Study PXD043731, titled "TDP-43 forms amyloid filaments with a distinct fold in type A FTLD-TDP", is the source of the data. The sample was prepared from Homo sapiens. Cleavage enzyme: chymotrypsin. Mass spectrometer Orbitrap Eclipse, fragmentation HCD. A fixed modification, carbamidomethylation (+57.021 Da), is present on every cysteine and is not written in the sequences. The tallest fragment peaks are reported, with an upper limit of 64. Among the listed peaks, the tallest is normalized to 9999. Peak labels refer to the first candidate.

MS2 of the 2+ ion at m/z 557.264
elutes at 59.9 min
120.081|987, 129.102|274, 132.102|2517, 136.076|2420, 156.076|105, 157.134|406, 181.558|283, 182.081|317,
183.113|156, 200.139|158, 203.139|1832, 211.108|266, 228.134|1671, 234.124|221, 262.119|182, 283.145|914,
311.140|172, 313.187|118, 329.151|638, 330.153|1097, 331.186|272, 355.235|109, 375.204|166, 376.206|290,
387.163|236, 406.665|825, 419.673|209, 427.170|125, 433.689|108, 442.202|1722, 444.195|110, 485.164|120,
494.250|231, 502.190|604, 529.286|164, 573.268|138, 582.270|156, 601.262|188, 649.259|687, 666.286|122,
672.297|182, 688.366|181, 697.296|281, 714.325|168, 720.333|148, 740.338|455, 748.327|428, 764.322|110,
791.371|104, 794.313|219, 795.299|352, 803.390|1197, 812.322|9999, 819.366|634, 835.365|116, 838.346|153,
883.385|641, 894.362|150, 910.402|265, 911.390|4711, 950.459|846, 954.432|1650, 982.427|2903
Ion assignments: 812.322 is b6 | 911.390 is b7 | 982.427 is b8 | 132.102 is y1 | 136.076 is immonium Y | 203.139 is y2 | 954.432 is a8 | 803.390 is y7 | 120.081 is immonium F | 283.145 is a2 | 950.459 is y8 | 406.665 is b6++ | 502.190 is int(DRDD) | 795.299 is b6-NH3 | 697.296 is b5 | 387.163 is int(DRD) | 794.313 is b6-H2O | 688.366 is y6 | 311.140 is b2 | 582.270 is b4 | 894.362 is b7-NH3
Likeliest peptide: YFDRDDVAL - 99%
Formula: C50H72N12O17
Theoretical neutral mass: 1112.5138 Da
Explained intensity: 70%
Bonds covered: 8 of 8
Precursor neutral mass: 1112.513 Da